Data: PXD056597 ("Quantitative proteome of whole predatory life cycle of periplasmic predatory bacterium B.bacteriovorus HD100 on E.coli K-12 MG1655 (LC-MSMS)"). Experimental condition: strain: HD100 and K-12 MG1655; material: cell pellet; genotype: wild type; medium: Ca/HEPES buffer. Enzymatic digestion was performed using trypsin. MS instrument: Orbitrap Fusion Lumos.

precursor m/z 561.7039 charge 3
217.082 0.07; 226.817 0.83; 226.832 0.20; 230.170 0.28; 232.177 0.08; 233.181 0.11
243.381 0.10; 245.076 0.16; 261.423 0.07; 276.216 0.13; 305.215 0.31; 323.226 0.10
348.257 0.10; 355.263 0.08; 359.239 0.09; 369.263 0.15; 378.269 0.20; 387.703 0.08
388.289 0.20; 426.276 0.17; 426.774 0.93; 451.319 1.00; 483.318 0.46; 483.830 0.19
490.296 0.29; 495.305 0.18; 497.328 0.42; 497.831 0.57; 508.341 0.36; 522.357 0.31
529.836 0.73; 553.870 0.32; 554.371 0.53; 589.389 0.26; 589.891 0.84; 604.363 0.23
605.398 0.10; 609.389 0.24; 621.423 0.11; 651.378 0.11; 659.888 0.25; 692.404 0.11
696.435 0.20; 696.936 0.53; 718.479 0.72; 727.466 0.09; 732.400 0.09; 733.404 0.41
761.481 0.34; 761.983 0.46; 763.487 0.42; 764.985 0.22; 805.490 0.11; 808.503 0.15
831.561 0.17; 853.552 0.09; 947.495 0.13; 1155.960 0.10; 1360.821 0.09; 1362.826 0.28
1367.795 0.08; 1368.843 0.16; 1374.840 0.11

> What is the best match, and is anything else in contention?
(tmtpro)-K(tmtpro)DIPIGK(tmtpro)
P(correct): 0.95

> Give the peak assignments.
451.319 [y1], 426.774 [b2²⁺], 718.479 [y4], 483.318 [b3²⁺], 508.341 [y2], 305.215 [cleaved tag], 831.561 [y5], 369.263 [b1²⁺], 621.423 [y3]
Looks chimeric with: (tmtpro)-LADEVDESAK(tmtpro) (3+), giving 522.357 [y2], 604.363 [b3], 609.389 [y3], 733.404 [b4], 947.495 [b6]